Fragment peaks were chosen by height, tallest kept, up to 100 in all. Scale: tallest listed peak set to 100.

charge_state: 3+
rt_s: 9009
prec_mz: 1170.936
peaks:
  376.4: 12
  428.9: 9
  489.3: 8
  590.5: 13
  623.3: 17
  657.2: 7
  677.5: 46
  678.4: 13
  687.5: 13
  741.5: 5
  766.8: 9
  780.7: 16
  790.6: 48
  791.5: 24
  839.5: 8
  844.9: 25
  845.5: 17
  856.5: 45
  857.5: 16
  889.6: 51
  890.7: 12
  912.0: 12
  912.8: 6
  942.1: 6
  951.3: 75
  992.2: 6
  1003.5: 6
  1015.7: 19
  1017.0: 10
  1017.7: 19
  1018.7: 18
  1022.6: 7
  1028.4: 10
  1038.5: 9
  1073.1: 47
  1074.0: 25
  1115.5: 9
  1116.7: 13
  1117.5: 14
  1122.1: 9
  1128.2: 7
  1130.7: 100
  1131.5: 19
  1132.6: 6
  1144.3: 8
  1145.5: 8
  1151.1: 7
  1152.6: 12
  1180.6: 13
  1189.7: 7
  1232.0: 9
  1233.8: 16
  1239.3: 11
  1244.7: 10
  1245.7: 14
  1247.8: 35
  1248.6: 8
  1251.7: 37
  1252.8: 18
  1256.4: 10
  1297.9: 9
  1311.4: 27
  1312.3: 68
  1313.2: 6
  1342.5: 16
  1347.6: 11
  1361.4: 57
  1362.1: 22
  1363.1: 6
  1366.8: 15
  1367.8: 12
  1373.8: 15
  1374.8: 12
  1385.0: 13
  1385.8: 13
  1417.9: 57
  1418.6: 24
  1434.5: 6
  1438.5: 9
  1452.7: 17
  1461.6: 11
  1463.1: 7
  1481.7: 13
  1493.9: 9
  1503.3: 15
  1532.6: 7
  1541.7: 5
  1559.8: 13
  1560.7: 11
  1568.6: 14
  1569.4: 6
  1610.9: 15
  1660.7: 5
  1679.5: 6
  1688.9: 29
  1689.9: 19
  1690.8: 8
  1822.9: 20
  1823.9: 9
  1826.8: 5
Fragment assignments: {"y1+": 376.4, "b5++": 428.9, "y2+": 489.3, "y3+": 590.5, "y4+": 677.5, "y4+ isotope": 678.4, "b9++": 687.5, "b4+": 741.5, "b11++": 780.7, "y5+": 790.6, "y5+ isotope": 791.5, "b5-NH3+": 839.5, "b5+": 856.5, "b5+ isotope": 857.5, "y6+": 889.6, "y6+ isotope": 890.7, "y14++": 912.0, "b14-H2O++": 942.1, "b14++": 951.3, "b6+": 1003.5, "b15++": 1015.7, "y7+": 1017.7, "b16++": 1073.1, "b7+": 1116.7, "b17++": 1130.7, "b8+": 1244.7, "b19++": 1247.8, "y9+": 1251.7, "y9+ isotope": 1252.8, "b21++": 1361.4, "y10+": 1366.8, "y10+ isotope": 1367.8, "b9+": 1373.8, "b9+ isotope": 1374.8, "y22++": 1385.8, "b22++": 1417.9, "b23++": 1461.6, "b25++": 1568.6, "y12+": 1610.9, "b12+": 1688.9, "b12+ isotope": 1689.9, "y14+": 1822.9, "y14+ isotope": 1823.9}
Possible peptides:
- [+229.1629]-RLLEDFLQEGEEPDEDDAYQVLSTLK[+229.1629], probability 99%
Modified residues: a TMT 6/10/11-plex tag on the N-terminus and a TMT 6/10/11-plex tag on K26 | Chemical formula: C149[13C]8H246N34[15N]2O54 | Calculated mass: 3509.7819 Da | Explained intensity: 60% | Bonds covered: 19 of 25 | From protein: Cohesin subunit SA-2 (STAG2, Q8N3U4) | Neutral mass: 3509.786 Da

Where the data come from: The sample is from Homo sapiens. Sample details: fraction: 5. Enzymatic digestion was performed using trypsin. Fragmentation: CID; instrument: Orbitrap Fusion Lumos. Expect fragment mass errors of up to 0.5 m/z.